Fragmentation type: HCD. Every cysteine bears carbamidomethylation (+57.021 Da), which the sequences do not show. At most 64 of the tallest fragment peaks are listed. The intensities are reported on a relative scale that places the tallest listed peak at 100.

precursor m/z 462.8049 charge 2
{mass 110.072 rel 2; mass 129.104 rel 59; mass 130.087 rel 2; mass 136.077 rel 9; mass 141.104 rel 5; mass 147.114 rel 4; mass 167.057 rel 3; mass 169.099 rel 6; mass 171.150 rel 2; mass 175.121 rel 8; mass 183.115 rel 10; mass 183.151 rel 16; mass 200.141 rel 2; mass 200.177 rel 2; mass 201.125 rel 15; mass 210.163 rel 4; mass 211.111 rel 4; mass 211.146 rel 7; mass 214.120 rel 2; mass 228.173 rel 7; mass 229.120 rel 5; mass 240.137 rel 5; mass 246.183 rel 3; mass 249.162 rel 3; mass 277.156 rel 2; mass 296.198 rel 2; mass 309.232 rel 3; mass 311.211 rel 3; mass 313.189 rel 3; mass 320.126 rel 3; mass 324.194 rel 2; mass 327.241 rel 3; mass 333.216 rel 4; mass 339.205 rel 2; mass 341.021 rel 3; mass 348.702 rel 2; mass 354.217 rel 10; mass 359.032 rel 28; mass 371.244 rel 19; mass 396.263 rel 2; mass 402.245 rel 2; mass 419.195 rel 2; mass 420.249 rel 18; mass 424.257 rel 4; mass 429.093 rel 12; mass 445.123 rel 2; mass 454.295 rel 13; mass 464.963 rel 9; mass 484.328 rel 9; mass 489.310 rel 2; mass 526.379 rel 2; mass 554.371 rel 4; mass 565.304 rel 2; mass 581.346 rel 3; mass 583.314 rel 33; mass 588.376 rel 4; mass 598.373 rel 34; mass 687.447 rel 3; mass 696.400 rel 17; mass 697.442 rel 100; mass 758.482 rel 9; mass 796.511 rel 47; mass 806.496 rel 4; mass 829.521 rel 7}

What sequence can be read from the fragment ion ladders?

The precursor ion at m/z 462.8049 carries charge 2+, so its neutral mass is 923.595 Da.

y series, read from the C-terminus, starting from water plus a proton (19.018):
y1 175.121: +156.103 = R
y3 371.244: +196.123 = possibly P + V
y4 484.328: +113.084 = L/I
y5 598.373: +114.045 = N
y6 697.442: +99.069 = V
y7 796.511: +99.069 = V
MH+ exceeds the last y ion by 128.09, corresponding to K

b series, read from the N-terminus, starting from a proton (1.007):
b2 228.173: +227.166 = possibly K + V
b3 327.241: +99.068 = V
b5 554.371: +227.130 = possibly A + R, or L/I + N, or Q + V
(MH+ - H2O) less the final b ion: 352.22 = a gap, left open

From these steps alone: KVVNL{196.123}R. L is written for L/I.

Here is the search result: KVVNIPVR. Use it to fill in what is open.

196.123: PV, 196.121 by calculation
The peptide's calculated mass is 923.592 Da.

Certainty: 99%
Ions assigned: 175.121 = y1, 200.177 = a2, 210.163 = b2-H2O, 211.146 = b2-NH3, 214.120 = int. VN, 228.173 = b2, 309.232 = b3-H2O, 313.189 = int. VVN, 327.241 = b3, 354.217 = y3-NH3, 371.244 = y3, 424.257 = b4-NH3, 454.295 = p-NH3 2+, 484.328 = y4, 526.379 = a5, 554.371 = b5, 581.346 = y5-NH3, 598.373 = y5, 697.442 = y6, 796.511 = y7